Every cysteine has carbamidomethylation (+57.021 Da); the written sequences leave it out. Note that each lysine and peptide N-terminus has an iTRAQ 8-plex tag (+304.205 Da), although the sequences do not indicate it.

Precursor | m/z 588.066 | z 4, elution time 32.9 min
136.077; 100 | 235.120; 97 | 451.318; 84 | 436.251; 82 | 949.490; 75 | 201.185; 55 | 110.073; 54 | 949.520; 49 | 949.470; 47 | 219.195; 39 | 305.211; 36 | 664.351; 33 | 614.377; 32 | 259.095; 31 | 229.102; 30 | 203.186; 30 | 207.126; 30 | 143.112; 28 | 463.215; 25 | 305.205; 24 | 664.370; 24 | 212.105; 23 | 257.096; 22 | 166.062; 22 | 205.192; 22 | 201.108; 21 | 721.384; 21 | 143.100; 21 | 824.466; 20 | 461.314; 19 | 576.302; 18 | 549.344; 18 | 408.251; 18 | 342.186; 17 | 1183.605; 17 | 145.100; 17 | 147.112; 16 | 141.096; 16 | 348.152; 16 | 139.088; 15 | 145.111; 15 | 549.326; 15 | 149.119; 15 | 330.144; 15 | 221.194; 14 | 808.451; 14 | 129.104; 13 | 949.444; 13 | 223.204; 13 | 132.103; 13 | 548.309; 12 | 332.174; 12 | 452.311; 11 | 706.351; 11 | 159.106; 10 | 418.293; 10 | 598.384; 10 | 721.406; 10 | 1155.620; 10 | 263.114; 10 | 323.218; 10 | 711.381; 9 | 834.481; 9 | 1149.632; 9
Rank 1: MLDGLDPHPMLPNYK
Match probability: 0.99
Elemental formula: C92[13C]14H169N25[15N]2O28S2; Backbone bonds with an ion: 10 of 14; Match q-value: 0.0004; Taxon: Felis catus; Residues the ladder does not order: P7-H8, P9-M10, L11-N13
Explained peaks:
136.077,immonium Y
451.318,y1
436.251,b1
949.490,b6
110.073,immonium H
305.211,whole tag
614.377,y2
463.215,int. PHPM
664.370,b3
721.384,b4
549.344,b2
408.251,a1
342.186,int. PML
1183.605,b8
808.451,y4-NH3
706.351,b10++
834.481,b5
1149.632,y7-NH3

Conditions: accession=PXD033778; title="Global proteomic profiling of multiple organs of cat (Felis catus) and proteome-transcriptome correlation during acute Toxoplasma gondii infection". The sample was sourced from Felis catus. Sample details: time: 7 days post-infection. For digestion, trypsin was used. Instrument for these spectra: TripleTOF 5600.